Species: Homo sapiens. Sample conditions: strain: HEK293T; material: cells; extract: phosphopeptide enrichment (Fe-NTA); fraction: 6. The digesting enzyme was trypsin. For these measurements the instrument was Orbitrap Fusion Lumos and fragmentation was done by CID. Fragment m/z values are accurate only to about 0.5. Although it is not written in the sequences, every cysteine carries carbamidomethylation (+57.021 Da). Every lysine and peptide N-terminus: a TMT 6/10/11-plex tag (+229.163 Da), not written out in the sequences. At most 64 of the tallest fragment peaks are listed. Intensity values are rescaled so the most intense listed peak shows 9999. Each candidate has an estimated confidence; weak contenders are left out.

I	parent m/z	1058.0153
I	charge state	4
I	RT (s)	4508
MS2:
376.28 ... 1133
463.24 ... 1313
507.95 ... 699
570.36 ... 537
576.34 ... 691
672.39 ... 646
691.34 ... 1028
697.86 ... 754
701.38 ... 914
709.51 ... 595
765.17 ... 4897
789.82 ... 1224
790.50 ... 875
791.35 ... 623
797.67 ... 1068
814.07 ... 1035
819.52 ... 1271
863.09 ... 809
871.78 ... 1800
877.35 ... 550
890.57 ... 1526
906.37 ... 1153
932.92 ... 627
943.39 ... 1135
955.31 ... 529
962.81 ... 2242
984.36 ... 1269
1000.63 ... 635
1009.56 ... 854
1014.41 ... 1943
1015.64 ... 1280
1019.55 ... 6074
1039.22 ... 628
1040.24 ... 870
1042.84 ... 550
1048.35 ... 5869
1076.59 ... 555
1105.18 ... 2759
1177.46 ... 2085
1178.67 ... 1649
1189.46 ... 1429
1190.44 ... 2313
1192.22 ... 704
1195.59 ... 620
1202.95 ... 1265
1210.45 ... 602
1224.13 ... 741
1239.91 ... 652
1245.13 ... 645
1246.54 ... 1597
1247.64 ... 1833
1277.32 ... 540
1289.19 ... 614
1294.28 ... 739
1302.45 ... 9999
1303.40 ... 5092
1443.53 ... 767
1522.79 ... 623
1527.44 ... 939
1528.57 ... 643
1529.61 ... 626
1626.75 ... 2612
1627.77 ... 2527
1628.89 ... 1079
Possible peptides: {"ASGAGGAGGQAYS[+79.9663]PGQPQGLLGPQAYGQGFGGGQAQDLSK": "90%"}
Mods: phosphorylation on S13
Chemical formula: C174[13C]8H281N50[15N]2O62P
Calculated mass: 4228.0381 Da
Share of listed intensity explained: 45%
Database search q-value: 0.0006
Taxon: Homo sapiens
Neutral mass: 4228.032 Da
Peak labels: y1 at 376.28; y2 at 463.24; y3 at 576.34; y4 at 691.34; b7 at 701.38; y14++ at 789.82; y5 at 819.52; y6 at 890.57; b10 at 943.39; b20-H3PO4++ at 962.81; y7-H2O at 1000.63; b11 at 1014.41; y19++ at 1048.35; b12 at 1177.46; y10 or y22++ at 1189.46; b25-H3PO4++ at 1195.59; b13-H3PO4 at 1246.54; b26-H3PO4++ at 1277.32; y24++ at 1302.45; y27++ at 1443.53; b16 at 1626.75; b16 M+1 at 1627.77